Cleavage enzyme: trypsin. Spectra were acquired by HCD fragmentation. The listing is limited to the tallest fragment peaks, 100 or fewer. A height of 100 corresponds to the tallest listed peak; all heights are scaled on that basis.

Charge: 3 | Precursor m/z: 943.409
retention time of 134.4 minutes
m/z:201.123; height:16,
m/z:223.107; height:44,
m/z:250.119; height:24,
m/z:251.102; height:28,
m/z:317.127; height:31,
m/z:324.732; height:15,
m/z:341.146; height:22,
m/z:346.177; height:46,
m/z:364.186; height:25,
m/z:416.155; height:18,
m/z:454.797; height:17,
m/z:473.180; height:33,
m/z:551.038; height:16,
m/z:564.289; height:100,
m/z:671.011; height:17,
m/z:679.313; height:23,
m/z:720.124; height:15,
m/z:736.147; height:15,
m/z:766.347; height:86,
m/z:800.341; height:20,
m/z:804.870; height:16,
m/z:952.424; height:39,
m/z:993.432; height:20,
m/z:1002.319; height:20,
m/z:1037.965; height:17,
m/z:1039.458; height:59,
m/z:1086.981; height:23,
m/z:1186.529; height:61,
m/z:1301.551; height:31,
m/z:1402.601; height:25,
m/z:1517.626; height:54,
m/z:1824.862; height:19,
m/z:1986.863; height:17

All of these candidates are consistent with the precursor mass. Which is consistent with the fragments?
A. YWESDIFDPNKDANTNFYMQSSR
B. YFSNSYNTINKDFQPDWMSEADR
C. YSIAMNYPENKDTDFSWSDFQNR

Answer: C (YSIAMNYPENKDTDFSWSDFQNR). Ion matches (b and y): 0 for A, 0 for B and 12 for C.

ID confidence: 99%
Fragment ions:
- 201.12: internal SI
- 223.11: a2
- 251.10: b2
- 317.13: internal AMN
- 341.15: internal PEN
- 346.18: b3-H2O
- 364.19: b3
- 564.29: y4
- 679.31: y5
- 766.35: y6
- 952.42: y7
- 993.43: y16 2+
- 1039.46: y8
- 1186.53: y9
- 1301.55: y10
- 1402.60: y11
- 1517.63: y12